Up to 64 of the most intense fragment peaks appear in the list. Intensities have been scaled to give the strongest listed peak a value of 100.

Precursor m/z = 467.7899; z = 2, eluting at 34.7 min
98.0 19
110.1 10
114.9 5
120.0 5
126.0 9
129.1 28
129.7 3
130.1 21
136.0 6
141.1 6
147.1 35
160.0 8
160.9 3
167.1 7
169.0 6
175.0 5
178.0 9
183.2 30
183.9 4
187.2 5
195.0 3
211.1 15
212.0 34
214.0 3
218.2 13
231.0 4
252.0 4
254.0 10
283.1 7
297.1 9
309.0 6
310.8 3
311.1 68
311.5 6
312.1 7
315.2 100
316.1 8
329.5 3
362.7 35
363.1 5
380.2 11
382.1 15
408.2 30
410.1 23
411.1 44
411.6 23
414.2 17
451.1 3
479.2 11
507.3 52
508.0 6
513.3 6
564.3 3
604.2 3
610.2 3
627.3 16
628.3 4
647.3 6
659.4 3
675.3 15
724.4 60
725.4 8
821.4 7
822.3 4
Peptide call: IPPNVVPAK (very high)
Bond coverage: 8 of 8 | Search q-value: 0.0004 | Precursor neutral mass: 933.565 Da
Ions assigned:
129.1 → y(1)-H2O
147.1 → y(1)
183.2 → a(2)
211.1 → b(2)
218.2 → y(2)
297.1 → y(3)-H2O
315.2 → y(3)
362.7 → y(7)++
411.1 → y(8)++
414.2 → y(4)
513.3 → y(5)
610.2 → y(6)-NH3
627.3 → y(6)
628.3 → y(6) M+1
724.4 → y(7)
725.4 → y(7) M+1
821.4 → y(8)
822.3 → y(8) M+1

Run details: Digestion of the proteins employed trypsin. Which fragmentation method? HCD. Expect fragment mass errors of up to 0.5 m/z.